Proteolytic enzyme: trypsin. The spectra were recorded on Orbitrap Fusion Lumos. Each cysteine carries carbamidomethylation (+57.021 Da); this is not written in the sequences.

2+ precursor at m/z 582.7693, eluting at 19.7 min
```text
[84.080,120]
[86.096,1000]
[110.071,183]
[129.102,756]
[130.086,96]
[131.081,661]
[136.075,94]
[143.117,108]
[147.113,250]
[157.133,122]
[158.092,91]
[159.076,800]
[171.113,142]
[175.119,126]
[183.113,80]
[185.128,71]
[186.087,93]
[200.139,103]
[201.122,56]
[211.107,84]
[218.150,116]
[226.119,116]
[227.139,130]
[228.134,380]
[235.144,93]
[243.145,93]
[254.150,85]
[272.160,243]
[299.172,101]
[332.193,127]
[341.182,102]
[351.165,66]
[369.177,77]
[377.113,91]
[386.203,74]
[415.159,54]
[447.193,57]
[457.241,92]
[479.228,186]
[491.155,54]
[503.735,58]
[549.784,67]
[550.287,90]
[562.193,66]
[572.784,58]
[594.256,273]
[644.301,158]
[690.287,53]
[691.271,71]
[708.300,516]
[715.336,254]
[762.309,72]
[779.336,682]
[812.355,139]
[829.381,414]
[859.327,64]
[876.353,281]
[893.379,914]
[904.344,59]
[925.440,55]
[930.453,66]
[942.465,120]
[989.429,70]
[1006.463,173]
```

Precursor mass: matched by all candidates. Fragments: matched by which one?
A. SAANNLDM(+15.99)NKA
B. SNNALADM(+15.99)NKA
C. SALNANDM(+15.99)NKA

Answer: C (SALNANDM(+15.99)NKA). For the b and y ions, the match counts are 7 for A, 4 for B and 14 for C.

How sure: secure, 99%
Fragment annotation: {"y(2)": 218.150, "y(3)": 332.193, "y(4)": 479.228, "y(5)": 594.256, "y(6)": 708.300, "y(7)": 779.336, "y(8)": 893.379, "y(8)++": 447.193, "y(9)": 1006.463, "y(9)++": 503.735, "b(2)": 159.076, "b(3)": 272.160, "b(4)": 386.203, "b(5)": 457.241, "y(2)-H2O": 200.139, "y(2)-NH3": 201.122, "y(6)-CH4SO": 644.301, "y(6)-H2O": 690.287, "y(6)-NH3": 691.271, "y(7)-CH4SO": 715.336, "y(7)-NH3": 762.309, "y(8)-CH4SO": 829.381, "y(8)-NH3": 876.353, "y(9)-CH4SO": 942.465, "y(9)-NH3": 989.429, "b(3)-H2O": 254.150, "b(4)-NH3": 369.177, "a(2)": 131.081, "AL-CO internal": 157.133, "NA-CO internal": 158.092, "AL internal": 185.128, "NA internal": 186.087, "LN internal": 228.134, "NK internal": 243.145, "ALN internal": 299.172, "NDM(+15.99) internal": 377.113, "NAND internal": 415.159, "NDM(+15.99)N internal": 491.155, "imm(K-NH3)": 84.080, "imm(L/I)": 86.096}